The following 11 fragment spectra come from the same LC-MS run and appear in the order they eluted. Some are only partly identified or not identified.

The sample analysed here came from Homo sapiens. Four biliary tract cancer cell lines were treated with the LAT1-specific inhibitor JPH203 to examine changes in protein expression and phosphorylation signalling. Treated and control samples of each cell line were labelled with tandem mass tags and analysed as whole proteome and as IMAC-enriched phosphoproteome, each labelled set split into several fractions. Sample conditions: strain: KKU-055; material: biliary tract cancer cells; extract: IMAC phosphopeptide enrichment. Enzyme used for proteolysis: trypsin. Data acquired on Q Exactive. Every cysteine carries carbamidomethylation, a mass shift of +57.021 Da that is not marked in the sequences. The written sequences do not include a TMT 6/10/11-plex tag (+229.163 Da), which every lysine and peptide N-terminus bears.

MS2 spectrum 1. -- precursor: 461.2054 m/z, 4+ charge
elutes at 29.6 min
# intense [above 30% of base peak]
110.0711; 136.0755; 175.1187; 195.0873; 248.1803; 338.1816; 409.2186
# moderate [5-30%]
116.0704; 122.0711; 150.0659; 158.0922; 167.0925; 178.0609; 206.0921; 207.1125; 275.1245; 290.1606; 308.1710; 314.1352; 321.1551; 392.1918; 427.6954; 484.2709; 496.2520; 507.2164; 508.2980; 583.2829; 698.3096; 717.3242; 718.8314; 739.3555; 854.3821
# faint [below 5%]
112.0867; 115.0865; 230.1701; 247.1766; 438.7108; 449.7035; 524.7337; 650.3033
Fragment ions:
- 110.0711: immonium H
- 112.0867: immonium R-NH3
- 136.0755: immonium Y
- 158.0922: y1-NH3
- 167.0925: int GH-CO
- 175.1187: y1
- 195.0873: int GH
- 230.1701: whole tag
- 275.1245: int HH
- 321.1551: y2-NH3
- 338.1816: y2
- 392.1918: y3-NH3
- 409.2186: y3
- 496.2520: y4
- 583.2829: y5
- 698.3096: y6
ID: IGHHSTS[+79.9663]DDSSAYR
Confidence in the match: probable, 90%
Monoisotopic mass: 1840.7944 Da; Error: -1.0 ppm; Backbone bonds with an ion: 6 of 13; Neutral mass: 1840.792 Da

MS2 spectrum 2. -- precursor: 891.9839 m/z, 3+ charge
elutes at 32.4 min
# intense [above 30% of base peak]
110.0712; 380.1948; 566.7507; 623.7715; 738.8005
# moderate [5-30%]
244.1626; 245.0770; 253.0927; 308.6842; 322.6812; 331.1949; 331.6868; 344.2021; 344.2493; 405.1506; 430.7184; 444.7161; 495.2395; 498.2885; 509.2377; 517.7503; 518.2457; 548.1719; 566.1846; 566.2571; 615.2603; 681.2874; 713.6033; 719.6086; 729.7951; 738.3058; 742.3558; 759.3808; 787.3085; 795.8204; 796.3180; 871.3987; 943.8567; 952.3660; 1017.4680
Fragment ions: no assignments
ID: no reliable match
Neutral mass: 2672.930 Da

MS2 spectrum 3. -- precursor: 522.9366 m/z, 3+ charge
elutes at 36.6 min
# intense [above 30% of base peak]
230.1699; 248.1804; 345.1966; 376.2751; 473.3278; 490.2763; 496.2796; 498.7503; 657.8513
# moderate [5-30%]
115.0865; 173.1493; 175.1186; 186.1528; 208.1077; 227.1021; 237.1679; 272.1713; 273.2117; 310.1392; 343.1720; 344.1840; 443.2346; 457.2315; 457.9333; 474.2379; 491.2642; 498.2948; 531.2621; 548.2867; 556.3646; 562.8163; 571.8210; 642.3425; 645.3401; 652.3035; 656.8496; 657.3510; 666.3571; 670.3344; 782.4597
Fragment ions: no assignments
ID: unknown
Neutral mass: 1565.788 Da

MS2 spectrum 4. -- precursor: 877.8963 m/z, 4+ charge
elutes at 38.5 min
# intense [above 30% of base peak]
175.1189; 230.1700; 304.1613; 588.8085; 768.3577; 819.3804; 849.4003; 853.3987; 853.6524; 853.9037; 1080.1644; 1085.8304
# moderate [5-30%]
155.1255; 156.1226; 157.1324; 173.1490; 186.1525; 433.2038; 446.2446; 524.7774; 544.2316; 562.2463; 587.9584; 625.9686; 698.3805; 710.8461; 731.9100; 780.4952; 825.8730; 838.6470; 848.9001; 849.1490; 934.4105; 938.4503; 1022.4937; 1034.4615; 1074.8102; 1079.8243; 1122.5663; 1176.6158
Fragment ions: no assignments
ID: no reliable match
Neutral mass: 3507.556 Da

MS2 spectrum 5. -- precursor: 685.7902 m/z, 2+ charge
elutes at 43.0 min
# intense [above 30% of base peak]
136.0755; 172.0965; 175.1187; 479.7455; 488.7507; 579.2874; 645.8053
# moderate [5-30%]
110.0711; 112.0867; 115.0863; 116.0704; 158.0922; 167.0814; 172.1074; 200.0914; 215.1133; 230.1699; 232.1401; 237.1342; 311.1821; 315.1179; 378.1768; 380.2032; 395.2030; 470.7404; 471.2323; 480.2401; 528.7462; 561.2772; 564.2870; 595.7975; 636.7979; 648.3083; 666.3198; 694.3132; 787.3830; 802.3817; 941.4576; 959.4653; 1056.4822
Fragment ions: no assignments
ID: none found
Neutral mass: 1369.566 Da

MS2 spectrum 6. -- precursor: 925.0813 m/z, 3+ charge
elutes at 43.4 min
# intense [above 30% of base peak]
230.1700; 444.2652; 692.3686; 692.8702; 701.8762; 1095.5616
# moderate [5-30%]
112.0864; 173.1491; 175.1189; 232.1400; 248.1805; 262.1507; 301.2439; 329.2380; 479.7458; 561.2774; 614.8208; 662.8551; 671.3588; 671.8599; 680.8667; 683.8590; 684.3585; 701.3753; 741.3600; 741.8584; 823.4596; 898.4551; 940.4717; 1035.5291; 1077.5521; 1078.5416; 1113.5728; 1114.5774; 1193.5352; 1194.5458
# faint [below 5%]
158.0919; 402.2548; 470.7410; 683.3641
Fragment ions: no assignments
ID: unknown
Neutral mass: 2772.222 Da

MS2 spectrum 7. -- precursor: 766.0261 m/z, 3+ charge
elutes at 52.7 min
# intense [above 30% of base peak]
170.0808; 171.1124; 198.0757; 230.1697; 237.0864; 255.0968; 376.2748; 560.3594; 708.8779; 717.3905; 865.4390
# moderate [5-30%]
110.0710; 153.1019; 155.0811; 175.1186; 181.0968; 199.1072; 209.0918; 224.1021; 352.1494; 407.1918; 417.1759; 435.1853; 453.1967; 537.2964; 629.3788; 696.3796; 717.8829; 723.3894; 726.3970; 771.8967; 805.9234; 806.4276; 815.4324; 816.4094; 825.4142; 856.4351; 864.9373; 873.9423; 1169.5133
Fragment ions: no assignments
ID: no reliable match
Neutral mass: 2295.056 Da

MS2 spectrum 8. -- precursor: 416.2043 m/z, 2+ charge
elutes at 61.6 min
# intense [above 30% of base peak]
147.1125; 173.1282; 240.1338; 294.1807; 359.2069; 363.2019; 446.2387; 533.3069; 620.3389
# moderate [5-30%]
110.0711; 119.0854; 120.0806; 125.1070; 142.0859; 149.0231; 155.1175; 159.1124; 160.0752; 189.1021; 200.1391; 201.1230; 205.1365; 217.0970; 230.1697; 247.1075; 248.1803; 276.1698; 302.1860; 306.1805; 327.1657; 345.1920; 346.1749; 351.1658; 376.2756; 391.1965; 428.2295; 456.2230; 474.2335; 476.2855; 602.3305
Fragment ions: no assignments
ID: unidentified
Neutral mass: 830.394 Da

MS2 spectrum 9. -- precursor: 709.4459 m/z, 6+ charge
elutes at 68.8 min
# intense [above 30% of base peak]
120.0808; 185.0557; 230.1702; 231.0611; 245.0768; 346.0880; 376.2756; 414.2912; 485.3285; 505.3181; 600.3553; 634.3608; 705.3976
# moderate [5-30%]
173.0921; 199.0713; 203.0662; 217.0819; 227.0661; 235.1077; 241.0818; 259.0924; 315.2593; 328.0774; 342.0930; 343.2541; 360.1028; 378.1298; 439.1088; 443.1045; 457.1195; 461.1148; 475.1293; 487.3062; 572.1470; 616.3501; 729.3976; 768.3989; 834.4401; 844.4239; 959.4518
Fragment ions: no assignments
ID: none found
Neutral mass: 4250.632 Da

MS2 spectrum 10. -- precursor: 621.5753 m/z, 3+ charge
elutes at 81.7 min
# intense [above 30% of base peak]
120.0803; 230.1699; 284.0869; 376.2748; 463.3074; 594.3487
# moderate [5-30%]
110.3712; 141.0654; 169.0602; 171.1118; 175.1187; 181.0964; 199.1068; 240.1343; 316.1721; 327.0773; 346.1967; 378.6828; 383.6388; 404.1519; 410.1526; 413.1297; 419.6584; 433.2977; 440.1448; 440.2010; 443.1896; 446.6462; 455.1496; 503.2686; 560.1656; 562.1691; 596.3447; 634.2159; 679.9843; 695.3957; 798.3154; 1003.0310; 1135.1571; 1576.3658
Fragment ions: no assignments
ID: no confident match
Neutral mass: 1861.704 Da

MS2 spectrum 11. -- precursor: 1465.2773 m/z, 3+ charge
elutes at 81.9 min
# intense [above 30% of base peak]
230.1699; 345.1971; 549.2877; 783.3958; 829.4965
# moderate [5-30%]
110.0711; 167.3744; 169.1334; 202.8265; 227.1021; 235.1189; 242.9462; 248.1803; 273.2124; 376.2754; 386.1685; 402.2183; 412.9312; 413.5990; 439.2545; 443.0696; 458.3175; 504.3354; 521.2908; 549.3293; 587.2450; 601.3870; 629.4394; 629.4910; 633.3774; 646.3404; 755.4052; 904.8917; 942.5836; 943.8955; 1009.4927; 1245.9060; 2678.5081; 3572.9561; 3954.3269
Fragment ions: no assignments
ID: not identified
Neutral mass: 4392.810 Da